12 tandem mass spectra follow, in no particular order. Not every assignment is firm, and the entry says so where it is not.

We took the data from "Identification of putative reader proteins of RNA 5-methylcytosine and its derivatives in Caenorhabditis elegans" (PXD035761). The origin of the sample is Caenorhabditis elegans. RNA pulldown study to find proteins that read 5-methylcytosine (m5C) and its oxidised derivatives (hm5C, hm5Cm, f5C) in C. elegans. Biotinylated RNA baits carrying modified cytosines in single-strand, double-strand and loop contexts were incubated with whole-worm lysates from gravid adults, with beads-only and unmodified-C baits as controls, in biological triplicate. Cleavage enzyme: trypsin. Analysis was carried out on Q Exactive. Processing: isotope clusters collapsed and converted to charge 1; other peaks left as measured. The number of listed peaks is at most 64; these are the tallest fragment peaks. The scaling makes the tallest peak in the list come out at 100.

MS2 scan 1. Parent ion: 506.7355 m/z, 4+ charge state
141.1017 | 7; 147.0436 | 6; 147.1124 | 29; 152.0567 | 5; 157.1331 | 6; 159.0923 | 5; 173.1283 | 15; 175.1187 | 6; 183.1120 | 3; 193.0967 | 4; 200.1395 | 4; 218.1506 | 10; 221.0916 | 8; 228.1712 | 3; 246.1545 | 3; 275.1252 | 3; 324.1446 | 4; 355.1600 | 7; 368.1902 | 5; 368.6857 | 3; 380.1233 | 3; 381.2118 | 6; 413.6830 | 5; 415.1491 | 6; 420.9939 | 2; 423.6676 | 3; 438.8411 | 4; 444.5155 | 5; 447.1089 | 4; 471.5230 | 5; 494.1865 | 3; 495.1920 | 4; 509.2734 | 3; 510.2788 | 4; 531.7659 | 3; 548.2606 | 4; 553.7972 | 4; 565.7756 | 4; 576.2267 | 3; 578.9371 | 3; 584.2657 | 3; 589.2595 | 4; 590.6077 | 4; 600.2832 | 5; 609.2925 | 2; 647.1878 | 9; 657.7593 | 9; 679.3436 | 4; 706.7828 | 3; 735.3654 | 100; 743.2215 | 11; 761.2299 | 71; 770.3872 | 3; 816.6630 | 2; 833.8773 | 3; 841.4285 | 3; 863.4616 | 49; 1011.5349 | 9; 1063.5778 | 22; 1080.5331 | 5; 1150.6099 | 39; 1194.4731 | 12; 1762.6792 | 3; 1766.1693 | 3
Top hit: YGSDAENISTVKPEQYAK + an aluminium ion in place of three protons (+23.958 Da) (site open)
Assignment confidence: 90%
Observed mass: 2022.913 Da
Labelled peaks: y1 at 147.1124; a2 at 193.0967; y2-H2O at 200.1395; y2 at 218.1506; b2 at 221.0916; int VK at 228.1712; int PEQ at 355.1600; y6 2+ at 368.1902; y3 at 381.2118; b4 at 447.1089; y4 at 509.2734; int PEQYA at 589.2595; b6 at 647.1878; y6 at 735.3654; b7-H2O at 743.2215; b7 at 761.2299; y7 at 863.4616; y9 at 1063.5778; y10 at 1150.6099

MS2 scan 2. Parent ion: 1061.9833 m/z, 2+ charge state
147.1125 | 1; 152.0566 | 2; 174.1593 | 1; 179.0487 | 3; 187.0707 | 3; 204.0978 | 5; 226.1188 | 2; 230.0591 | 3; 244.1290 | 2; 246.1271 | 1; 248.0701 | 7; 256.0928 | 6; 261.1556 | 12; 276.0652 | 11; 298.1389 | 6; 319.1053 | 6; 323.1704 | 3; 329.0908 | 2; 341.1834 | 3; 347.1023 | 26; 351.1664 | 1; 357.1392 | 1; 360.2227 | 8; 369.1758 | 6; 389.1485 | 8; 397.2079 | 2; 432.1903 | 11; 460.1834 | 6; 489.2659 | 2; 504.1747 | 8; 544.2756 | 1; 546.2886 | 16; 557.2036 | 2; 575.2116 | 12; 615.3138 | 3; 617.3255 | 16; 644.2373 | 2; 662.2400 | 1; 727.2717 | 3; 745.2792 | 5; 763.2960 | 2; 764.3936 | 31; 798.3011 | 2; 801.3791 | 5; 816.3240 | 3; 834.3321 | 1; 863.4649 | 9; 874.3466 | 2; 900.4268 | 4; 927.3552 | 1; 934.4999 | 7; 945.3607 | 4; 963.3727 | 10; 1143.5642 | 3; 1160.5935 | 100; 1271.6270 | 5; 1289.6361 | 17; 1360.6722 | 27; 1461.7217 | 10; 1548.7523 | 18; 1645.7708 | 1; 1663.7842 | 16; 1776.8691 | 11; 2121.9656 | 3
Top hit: AN[Deamidated]C[Carbamidomethyl]IDSTAEPEAVFAGEVNK
Assignment confidence: 98%
Calculated monoisotopic mass: 2121.9525 Da; Observed mass: 2121.952 Da
Labelled peaks: y1 at 147.1125; b2 at 187.0707; y2-NH3 at 244.1290; int N[Deamidated]C[Carbamidomethyl]-CO at 248.0701; y2 at 261.1556; int N[Deamidated]C[Carbamidomethyl] at 276.0652; int AEP at 298.1389; a3 at 319.1053; b3-H2O at 329.0908; b3 at 347.1023; y3 at 360.2227; int N[Deamidated]C[Carbamidomethyl]I at 389.1485; int PEAV at 397.2079; a4 at 432.1903; b4 at 460.1834; y4 at 489.2659; int N[Deamidated]C[Carbamidomethyl]ID at 504.1747; int PEAVF at 544.2756; y5 at 546.2886; b5-H2O at 557.2036; b5 at 575.2116; int PEAVFA at 615.3138; y6 at 617.3255; b6-H2O at 644.2373; b6 at 662.2400; b7-H2O at 745.2792; b7 at 763.2960; y7 at 764.3936; b8-H2O at 816.3240; b8 at 834.3321; y8 at 863.4649; y9 at 934.4999; b9-H2O at 945.3607; b9 at 963.3727; y11-NH3 at 1143.5642; y11 at 1160.5935; y12-H2O at 1271.6270; y12 at 1289.6361; y13 at 1360.6722; y14 at 1461.7217; y15 at 1548.7523; y16-H2O at 1645.7708; y16 at 1663.7842; y17 at 1776.8691

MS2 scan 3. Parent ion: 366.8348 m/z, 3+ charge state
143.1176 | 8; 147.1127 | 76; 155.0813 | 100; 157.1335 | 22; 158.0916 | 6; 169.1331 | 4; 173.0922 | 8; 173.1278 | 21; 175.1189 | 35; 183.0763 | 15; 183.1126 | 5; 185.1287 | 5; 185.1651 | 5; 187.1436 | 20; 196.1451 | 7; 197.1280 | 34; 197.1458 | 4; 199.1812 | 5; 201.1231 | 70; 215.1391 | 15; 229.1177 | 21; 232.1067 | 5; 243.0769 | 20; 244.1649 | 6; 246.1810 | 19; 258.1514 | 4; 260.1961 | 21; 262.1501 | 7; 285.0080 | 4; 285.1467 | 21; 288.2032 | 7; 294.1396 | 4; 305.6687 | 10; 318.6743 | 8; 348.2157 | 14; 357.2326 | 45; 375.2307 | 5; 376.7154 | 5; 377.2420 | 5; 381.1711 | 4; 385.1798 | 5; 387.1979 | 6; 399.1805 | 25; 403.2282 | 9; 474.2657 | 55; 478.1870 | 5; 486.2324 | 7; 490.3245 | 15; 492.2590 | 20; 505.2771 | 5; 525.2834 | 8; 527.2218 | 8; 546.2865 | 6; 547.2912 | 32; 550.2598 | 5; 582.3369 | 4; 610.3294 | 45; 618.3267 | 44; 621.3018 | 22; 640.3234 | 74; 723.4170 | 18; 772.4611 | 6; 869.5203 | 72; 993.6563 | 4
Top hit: EAEEAAVEVK plus an aluminium ion in place of three protons (+23.958 Da), site not determined
Assignment confidence: 90%
Observed mass: 1097.483 Da
Labelled peaks: y1 at 147.1127; a2 at 173.0922; b2-H2O at 183.0763; y2 at 246.1810; y5 2+ at 285.1467; y3-H2O at 381.1711; y3 at 399.1805; y6 at 640.3234

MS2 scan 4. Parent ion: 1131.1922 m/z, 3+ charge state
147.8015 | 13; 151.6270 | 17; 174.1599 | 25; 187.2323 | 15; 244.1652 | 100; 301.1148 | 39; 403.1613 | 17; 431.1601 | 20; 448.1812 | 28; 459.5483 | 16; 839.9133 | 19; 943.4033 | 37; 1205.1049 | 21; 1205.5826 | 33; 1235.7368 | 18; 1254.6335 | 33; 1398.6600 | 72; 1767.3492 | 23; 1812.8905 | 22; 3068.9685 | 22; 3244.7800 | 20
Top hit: GNEFFC[Carbamidomethyl]EVDEEYIQDRFNLTGLNEQVPK selected as M+1
Assignment confidence: 60%
Observed mass: 3390.555 Da (M+1 peak)
Labelled peaks: y2 at 244.1652; b3 at 301.1148; b4-NH3 at 431.1601; b4 at 448.1812; y23 2+ at 1398.6600

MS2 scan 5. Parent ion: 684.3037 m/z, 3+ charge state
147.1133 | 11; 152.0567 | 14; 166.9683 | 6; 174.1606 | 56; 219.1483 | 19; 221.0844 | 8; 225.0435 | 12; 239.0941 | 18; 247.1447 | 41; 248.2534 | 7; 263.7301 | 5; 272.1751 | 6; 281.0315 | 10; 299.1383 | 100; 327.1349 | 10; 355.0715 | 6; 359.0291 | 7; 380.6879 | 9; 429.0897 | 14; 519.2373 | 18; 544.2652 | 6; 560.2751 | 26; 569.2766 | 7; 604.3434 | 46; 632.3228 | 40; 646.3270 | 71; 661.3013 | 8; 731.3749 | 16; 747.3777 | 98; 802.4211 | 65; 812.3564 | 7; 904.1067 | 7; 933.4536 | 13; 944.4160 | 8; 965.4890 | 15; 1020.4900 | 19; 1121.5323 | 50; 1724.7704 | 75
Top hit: YYTYDNT[Formyl]HYAVISC[Carbamidomethyl]PR
Assignment confidence: 60%
Lower-ranked matches: YYT[Formyl]YDNTHYAVISC[Carbamidomethyl]PR, probability 20%
The doubt is over which residue is modified.
Observed mass: 2049.889 Da
Labelled peaks under the best match: y2 at 272.1751; a2 at 299.1383; b2 at 327.1349; y4 at 519.2373; y5 at 632.3228; y6 at 731.3749; y7 at 802.4211; y13 2+ at 812.3564; y15 2+ at 944.4160; y8 at 965.4890; y14 at 1724.7704

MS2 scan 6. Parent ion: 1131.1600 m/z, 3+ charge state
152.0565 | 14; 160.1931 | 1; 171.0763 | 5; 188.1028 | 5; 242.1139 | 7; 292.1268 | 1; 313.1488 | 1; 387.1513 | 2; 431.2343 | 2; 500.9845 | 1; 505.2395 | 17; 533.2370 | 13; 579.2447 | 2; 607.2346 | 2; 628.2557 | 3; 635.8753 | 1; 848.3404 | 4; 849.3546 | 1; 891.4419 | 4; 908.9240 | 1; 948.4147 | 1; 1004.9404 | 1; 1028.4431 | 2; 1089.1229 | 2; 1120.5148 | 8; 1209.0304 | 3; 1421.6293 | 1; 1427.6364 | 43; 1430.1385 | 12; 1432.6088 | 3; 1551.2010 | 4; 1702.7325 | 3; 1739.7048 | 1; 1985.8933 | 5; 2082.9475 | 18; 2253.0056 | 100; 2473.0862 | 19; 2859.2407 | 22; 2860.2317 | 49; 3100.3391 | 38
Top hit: AGYP[Oxidation]GAP[Oxidation]GTDGYP[Oxidation]GPP[Oxidation]GLSGMP[Oxidation]GHGGDQGFQGAAGR
Assignment confidence: 35%
Observed mass: 3390.458 Da
Labelled peaks: int P[Oxidation]G at 171.0763; int P[Oxidation]GA at 242.1139; b3 at 292.1268; int P[Oxidation]GTD at 387.1513; y5 at 431.2343; a6 at 505.2395; b6 at 533.2370; int P[Oxidation]GTDGY at 607.2346; y9 at 891.4419; y12 at 1120.5148; y30-NH3 2+ at 1421.6293; y15 at 1427.6364; y30 2+ at 1430.1385; y18 at 1702.7325; y21 at 1985.8933; y22 at 2082.9475; y24 at 2253.0056; y26 at 2473.0862; y30 at 2859.2407; y30 M+1 at 2860.2317; y33 at 3100.3391

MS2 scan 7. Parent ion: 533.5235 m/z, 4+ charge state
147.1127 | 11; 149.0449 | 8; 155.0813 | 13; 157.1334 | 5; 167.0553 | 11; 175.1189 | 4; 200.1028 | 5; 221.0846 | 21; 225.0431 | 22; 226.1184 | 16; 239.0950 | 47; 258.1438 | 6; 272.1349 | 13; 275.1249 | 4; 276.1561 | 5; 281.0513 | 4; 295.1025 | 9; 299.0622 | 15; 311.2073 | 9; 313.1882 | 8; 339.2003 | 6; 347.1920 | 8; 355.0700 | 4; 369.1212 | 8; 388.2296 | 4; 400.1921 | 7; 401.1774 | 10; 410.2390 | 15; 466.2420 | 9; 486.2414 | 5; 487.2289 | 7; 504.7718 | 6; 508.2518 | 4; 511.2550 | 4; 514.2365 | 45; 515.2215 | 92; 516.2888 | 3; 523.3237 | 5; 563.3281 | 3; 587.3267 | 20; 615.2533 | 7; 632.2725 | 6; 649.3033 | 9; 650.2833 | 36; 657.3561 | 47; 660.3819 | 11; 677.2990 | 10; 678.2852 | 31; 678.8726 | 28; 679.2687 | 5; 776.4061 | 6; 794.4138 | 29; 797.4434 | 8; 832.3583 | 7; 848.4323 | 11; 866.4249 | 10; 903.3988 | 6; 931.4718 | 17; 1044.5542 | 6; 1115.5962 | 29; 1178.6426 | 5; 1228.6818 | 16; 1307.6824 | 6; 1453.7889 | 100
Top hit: RDQN[Deamidated]YPGAIAIHHPNVAEK
Assignment confidence: 60%
Lower-ranked matches: RDQ[Deamidated]NYPGAIAIHHPNVAEK, probability 30%
The doubt is over which residue is modified.
Observed mass: 2130.065 Da
Labelled peaks under the best match: y1 at 147.1127; int PG at 155.0813; int PGA at 226.1184; y2-H2O at 258.1438; b2 at 272.1349; int HH at 275.1249; y2 at 276.1561; int GAIA at 313.1882; int PGAI at 339.2003; y3 at 347.1920; b3 at 400.1921; int PGAIA at 410.2390; y8 2+ at 466.2420; a4 at 487.2289; int PNVAE at 511.2550; b4 at 515.2215; int PGAIAI at 523.3237; y6 at 657.3561; b5 at 678.2852; y13 2+ at 678.8726; y7-H2O at 776.4061; y7 at 794.4138; b7 at 832.3583; b8 at 903.3988; y8 at 931.4718; y9 at 1044.5542; y10 at 1115.5962; y11 at 1228.6818; y14 at 1453.7889

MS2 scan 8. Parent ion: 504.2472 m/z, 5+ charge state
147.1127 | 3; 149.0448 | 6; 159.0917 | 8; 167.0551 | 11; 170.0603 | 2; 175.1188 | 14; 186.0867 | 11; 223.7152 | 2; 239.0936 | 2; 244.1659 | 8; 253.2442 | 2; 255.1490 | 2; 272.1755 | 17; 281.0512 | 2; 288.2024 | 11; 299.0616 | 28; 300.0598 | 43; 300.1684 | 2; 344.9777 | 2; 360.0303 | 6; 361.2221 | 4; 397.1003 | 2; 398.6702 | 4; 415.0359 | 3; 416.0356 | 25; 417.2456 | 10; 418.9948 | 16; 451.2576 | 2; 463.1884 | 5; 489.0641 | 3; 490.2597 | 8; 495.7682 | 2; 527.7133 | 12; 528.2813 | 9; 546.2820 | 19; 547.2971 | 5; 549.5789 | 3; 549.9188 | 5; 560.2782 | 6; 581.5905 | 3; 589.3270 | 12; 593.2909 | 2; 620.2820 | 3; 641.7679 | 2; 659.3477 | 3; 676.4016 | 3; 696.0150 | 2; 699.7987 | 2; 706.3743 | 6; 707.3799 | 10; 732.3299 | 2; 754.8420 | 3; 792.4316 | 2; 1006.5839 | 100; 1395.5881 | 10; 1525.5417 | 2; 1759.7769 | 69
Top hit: RSQDH[Carbamidomethyl]DEEINNLHNVIEELR
Assignment confidence: 40%
Lower-ranked matches: [Carbamidomethyl]-RSQDHDEEINNLHNVIEELR, probability 20%; RSQD[Carbamidomethyl]HDEEINNLHNVIEELR, probability 5%; RSQDHD[Carbamidomethyl]EEINNLHNVIEELR, probability 5%
The doubt is over which residue is modified.
Observed mass: 2516.200 Da
Labelled peaks under the best match: y1 at 175.1188; y2 at 288.2024; b6 2+ at 398.6702; y3 at 417.2456; b7 2+ at 463.1884; b8 2+ at 527.7133; y4-H2O at 528.2813; y4 at 546.2820; b15 3+ at 620.2820; b12 2+ at 754.8420; b11 at 1395.5881; b14 at 1759.7769

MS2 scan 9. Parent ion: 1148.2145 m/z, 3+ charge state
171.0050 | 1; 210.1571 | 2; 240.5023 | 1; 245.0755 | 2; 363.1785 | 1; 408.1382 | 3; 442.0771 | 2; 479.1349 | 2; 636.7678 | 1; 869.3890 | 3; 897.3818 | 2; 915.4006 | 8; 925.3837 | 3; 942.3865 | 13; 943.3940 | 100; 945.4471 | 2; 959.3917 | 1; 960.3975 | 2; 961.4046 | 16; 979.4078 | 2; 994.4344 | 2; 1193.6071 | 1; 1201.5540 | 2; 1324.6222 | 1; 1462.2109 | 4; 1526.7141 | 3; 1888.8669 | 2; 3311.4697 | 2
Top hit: DEYIGGAFLNC[Carbamidomethyl]ITVPHQPLDPNNVDMQVER selected as M+1
Assignment confidence: 60%
Observed mass: 3441.622 Da (M+1 peak)
Labelled peaks: b2 at 245.0755; b3 at 408.1382; y10 at 1201.5540; b24-NH3 2+ at 1324.6222; y13 at 1526.7141; y16 at 1888.8669

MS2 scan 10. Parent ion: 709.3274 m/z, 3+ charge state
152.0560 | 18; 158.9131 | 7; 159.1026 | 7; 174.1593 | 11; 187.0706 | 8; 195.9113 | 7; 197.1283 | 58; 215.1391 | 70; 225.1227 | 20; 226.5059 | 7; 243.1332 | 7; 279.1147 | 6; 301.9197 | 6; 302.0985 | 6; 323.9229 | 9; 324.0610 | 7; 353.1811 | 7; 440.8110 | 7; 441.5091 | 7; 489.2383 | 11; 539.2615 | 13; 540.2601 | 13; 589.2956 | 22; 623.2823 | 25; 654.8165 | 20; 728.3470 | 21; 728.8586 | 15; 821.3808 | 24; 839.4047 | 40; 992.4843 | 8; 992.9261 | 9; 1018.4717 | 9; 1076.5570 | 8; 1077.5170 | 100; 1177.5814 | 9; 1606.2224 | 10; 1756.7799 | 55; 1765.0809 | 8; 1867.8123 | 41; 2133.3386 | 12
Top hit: unidentified
Observed mass: 2124.960 Da

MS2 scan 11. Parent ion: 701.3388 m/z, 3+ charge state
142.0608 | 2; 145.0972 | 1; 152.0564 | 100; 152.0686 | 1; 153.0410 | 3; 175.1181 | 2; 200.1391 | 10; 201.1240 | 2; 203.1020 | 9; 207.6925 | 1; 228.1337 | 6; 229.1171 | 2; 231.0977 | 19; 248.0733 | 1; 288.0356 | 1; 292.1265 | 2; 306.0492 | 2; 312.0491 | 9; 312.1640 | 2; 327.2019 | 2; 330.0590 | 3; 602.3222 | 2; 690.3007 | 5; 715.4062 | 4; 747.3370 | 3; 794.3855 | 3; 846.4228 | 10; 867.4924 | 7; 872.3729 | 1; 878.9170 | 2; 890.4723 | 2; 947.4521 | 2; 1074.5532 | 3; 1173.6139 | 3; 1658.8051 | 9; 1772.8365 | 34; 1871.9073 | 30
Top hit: TEVNAN[Deamidated]EERLDDLSVSPGR
Assignment confidence: 75%
Observed mass: 2100.995 Da
Labelled peaks: y1 at 175.1181; a2 at 203.1020; b2 at 231.0977; y3-NH3 at 312.1640; y6 at 602.3222; y7 at 715.4062; y14 2+ at 794.3855; y15 at 1658.8051; y16 at 1772.8365; y17 at 1871.9073

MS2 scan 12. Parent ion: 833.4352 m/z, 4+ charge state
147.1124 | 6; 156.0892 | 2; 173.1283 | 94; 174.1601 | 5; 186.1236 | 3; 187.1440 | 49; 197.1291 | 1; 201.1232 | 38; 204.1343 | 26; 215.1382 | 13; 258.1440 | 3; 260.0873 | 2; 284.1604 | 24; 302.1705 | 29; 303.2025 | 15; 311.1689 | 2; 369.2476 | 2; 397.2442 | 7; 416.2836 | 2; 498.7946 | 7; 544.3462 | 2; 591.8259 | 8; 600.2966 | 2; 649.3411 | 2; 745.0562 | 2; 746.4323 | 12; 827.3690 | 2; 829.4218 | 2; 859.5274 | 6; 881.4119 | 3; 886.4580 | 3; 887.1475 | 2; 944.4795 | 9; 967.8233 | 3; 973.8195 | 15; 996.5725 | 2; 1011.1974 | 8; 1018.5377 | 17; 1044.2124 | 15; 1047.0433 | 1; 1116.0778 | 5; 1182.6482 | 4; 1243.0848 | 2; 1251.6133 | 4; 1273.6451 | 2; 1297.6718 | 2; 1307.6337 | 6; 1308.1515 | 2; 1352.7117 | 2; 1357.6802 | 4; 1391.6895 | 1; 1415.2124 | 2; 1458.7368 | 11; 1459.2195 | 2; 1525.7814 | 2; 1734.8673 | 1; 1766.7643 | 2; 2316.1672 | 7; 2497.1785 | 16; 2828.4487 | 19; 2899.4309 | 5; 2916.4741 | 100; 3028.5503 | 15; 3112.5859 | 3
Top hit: TVTISGDLNLSH[Carbamidomethyl]PVNSIEVDGEHITTQIVGK
Assignment confidence: 65%
Lower-ranked matches: TVTISGD[Carbamidomethyl]LNLSHPVNSIEVDGEHITTQIVGK, probability 10%
The doubt is over which residue is modified.
Observed mass: 3329.712 Da
Labelled peaks under the best match: y1 at 147.1124; a2 at 173.1283; y2-H2O at 186.1236; int TI-CO at 187.1440; int PV at 197.1291; b2 at 201.1232; y2 at 204.1343; int TI at 215.1382; int ISG at 258.1440; int SGD at 260.0873; b3-H2O at 284.1604; b3 at 302.1705; y3 at 303.2025; int PVN at 311.1689; b4-H2O at 397.2442; y4 at 416.2836; y9 2+ at 498.7946; y5 at 544.3462; y11 2+ at 591.8259; y12 2+ at 649.3411; y7 at 746.4323; y8 at 859.5274; y24 3+ at 886.4580; y9 at 996.5725; y19 2+ at 1018.5377; y29 3+ at 1044.2124; y11 at 1182.6482; y12 at 1297.6718; y26 2+ at 1415.2124; y27 2+ at 1458.7368; y14 at 1525.7814; y27-NH3 at 2899.4309; y27 at 2916.4741; b28 at 3028.5503; y29-H2O at 3112.5859